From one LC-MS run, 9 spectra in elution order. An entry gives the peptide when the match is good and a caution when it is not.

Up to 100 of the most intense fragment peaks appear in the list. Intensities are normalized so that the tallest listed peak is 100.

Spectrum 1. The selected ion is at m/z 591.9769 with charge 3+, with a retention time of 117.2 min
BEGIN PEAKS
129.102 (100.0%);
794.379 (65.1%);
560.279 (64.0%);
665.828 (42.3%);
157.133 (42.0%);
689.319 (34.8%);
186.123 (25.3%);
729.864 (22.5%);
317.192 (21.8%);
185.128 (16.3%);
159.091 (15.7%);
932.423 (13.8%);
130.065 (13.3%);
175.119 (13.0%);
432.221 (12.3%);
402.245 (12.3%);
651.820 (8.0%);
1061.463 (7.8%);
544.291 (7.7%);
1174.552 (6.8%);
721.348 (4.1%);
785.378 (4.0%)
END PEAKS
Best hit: GKWVKIEGWEGADAAR picked at isotope +1 (near certain, 99%)
Formula: C80H121N23O23
Source protein: Inorganic pyrophosphatase (ppa, Q88QF6)
Interpreted peaks:
560.279	y6
689.319	y7
186.123	b2
317.192	y3
159.091	imm W
932.423	y9
175.119	y1
432.221	y4
651.820	y12^2+
1061.463	y10
1174.552	y11

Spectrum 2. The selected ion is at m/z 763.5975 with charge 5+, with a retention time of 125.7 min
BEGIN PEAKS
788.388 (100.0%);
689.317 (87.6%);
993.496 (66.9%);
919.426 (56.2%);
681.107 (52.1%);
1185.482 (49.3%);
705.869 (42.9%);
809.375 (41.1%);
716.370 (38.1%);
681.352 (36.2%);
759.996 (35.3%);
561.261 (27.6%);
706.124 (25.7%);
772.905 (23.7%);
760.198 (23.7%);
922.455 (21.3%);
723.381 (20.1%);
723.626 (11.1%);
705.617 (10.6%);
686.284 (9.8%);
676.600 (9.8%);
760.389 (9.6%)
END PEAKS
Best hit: RHTKPNPMAGVQGGIVEKEAPLHASNVAIFNGETNK picked at isotope +2 (toss-up, 45%); else RHTKPNPMAGVQGGIVEKEAPLHASN[+0.9840]VAIFNGETNK picked at isotope +1 (long shot, 15%); else something unlisted (toss-up, 40%)
The 1 Da shift has two readings: isotope or deamidation.
Interpreted peaks, taking the likeliest candidate:
993.496	y9
809.375	y7
716.370	b14^2+
772.905	b15^2+
922.455	y8

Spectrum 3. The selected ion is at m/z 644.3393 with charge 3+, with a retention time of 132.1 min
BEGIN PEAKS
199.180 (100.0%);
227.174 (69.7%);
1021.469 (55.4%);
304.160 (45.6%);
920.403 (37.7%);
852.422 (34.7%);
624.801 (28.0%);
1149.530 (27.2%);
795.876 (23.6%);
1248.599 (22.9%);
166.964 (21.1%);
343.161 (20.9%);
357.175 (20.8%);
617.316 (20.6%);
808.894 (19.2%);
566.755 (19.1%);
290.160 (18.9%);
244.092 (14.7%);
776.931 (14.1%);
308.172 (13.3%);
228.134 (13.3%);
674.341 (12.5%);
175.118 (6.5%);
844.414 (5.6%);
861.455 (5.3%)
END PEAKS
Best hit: ILLNEVVQGGDMTEKQR picked at isotope +1 (likely, 65%); else ILLNEVVQAGDMTDKQR picked at isotope +1 (long shot, 20%)
More than one peptide fits the precursor and some of the fragments.
Interpreted peaks, taking the likeliest candidate:
199.180	a2
227.174	b2
1021.469	y9
852.422	y15^2+
624.801	y11^2+
1149.530	y10
795.876	y14^2+
1248.599	y11
343.161	internal NEV
357.175	internal LNE
566.755	y10-NH3^2+
244.092	internal NE
228.134	internal LN
674.341	y12^2+
175.118	y1

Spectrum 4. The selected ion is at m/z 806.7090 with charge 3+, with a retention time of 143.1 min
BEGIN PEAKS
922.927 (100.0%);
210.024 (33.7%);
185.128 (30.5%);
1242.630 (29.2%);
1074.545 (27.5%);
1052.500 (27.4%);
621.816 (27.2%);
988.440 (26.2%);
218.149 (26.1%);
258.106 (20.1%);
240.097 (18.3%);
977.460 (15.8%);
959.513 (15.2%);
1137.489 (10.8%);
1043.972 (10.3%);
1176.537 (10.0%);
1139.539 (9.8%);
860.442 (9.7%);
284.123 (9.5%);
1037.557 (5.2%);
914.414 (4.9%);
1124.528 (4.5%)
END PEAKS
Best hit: ALEQMPEIDHNSPEAMGTFTAK picked at isotope +1 (very likely, 90%)
Formula: C103H161N27O36S2
Source protein: Lipoprotein (PP_5333, Q88C50)
Interpreted peaks:
922.927	y17^2+
185.128	b2
1052.500	y10
988.440	y18^2+
218.149	y2
258.106	internal EQ
240.097	internal EQ-H2O
1043.972	y19-NH3^2+
1139.539	y11
914.414	y17-NH3^2+

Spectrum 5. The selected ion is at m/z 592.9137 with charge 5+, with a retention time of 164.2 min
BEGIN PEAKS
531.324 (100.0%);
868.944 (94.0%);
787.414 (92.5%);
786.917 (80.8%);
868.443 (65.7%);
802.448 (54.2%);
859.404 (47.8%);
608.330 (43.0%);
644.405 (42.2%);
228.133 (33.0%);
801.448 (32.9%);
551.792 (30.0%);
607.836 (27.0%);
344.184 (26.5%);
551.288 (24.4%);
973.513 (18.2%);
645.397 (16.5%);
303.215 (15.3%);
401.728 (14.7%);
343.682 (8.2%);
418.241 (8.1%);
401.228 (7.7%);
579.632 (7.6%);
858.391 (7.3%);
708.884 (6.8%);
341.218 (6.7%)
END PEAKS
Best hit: unknown

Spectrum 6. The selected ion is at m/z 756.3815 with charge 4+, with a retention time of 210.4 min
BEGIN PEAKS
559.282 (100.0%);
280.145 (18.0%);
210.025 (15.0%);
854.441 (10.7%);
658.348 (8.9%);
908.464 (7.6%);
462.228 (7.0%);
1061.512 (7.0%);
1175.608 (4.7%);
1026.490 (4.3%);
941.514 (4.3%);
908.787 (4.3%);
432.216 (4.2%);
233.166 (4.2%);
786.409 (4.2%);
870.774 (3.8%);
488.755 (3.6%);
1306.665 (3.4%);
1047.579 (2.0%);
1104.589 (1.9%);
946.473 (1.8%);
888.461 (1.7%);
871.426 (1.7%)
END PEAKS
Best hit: LFPVHYLAYAMWEGKDEALQVPSAER picked at isotope +2 (very likely, 90%)
Formula: C140H206N34O39S
Source protein: Phospholipid/glycerol acyltransferase domain-containing protein (PP_0756, Q88PU2)
Interpreted peaks:
559.282	y5
280.145	y5^2+
658.348	y6
462.228	y4
1061.512	b18^2+
1175.608	b10
941.514	b8
233.166	a2
786.409	y7
1306.665	b11
1104.589	b9

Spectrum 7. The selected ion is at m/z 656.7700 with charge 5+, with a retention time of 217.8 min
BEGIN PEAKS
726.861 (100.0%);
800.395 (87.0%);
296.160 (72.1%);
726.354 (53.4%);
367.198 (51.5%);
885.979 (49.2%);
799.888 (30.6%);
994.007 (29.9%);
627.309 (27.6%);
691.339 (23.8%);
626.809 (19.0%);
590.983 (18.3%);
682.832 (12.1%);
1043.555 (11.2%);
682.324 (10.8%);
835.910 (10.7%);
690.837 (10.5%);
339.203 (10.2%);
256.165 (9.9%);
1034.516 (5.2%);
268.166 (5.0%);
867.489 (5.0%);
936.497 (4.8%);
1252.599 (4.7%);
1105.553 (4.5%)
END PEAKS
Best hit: LAALVGVQDLLVVDTPDALLIAHKDHAQDVK picked at isotope +2 (toss-up, 50%); else LAALVGVENLLVVDTPDALLIAHKDHAQDVK picked at isotope +2 (long shot, 5%); else something unlisted (toss-up, 45%)
More than one peptide fits the precursor and some of the fragments.
Interpreted peaks, taking the likeliest candidate:
885.979	y16^2+
994.007	y18^2+
590.983	y16^3+
1043.555	y19^2+
256.165	b3
867.489	b9
936.497	y17^2+

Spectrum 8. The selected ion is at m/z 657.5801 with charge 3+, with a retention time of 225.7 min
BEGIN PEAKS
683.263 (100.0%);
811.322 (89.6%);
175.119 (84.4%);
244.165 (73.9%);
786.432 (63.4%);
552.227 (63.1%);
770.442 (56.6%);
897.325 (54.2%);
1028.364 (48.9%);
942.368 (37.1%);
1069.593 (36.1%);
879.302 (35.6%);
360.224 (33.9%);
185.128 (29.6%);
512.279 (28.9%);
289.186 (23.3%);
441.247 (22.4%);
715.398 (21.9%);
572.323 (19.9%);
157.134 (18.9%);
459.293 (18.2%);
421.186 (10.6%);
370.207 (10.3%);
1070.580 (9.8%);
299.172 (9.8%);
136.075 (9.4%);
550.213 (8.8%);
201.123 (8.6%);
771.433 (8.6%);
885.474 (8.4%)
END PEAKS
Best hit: RMDM[+15.9949]MESMMQMMMDR picked at isotope +1 (toss-up, 45%); else RM[+15.9949]DMMESMMQMMMDR picked at isotope +1 (long shot, 35%); else RMDMM[+15.9949]ESMMQMMMDR picked at isotope +1 (long shot, 20%)
The fragments leave the site open.
Source protein: Uncharacterized protein (PP_5391, Q88BZ2)
Interpreted peaks, taking the likeliest candidate:
683.263	y5
811.322	y6
175.119	y1
552.227	y4
897.325	b7
1028.364	b8
942.368	y7
421.186	y3
550.213	b4

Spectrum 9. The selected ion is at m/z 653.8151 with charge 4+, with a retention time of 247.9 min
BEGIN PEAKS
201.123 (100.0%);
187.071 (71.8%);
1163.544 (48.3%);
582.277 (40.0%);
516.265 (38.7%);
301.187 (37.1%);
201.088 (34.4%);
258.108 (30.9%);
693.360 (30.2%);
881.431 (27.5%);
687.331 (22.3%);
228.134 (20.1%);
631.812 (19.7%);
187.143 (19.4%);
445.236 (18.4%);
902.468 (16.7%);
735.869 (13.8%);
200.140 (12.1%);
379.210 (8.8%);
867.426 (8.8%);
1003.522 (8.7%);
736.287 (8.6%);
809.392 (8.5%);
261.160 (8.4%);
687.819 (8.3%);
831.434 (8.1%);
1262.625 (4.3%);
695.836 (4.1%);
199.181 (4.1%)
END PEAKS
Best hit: DAAEFMALGSGAVQVC[+57.0215]TAAMLHGFR picked at isotope +2 (near certain, 99%)
Formula: C112H176N32O34S3
Source protein: dihydrouracil dehydrogenase (NAD(+)) (pydA, Q88FQ0)
Interpreted peaks:
187.071	b2
1163.544	y10
582.277	y10^2+
516.265	y4
201.088	internal AE
258.108	b3
881.431	y17^2+
687.331	y12-NH3^2+
228.134	internal VQ
631.812	y11^2+
902.468	y8
200.140	internal VQ-CO
379.210	y3
1003.522	y9
736.287	b7
809.392	y15^2+
831.434	y7
1262.625	y11
695.836	y12^2+

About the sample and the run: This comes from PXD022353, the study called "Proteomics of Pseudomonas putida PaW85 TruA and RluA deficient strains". This sample is of Pseudomonas putida KT2440 origin. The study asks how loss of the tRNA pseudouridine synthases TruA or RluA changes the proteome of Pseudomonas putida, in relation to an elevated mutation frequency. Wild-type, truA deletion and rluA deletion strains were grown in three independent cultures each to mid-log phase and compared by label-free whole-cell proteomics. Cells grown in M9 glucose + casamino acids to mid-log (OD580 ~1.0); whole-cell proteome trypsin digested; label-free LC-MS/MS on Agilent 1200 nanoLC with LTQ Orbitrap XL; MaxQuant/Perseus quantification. Experimental condition: strain: PaW85 (KT2440 isogenic); material: whole cells; genotype: wild type; medium: M9 glucose + casamino acids; time: mid-log phase. Digestion enzyme: trypsin. Spectra were acquired on LTQ Orbitrap XL.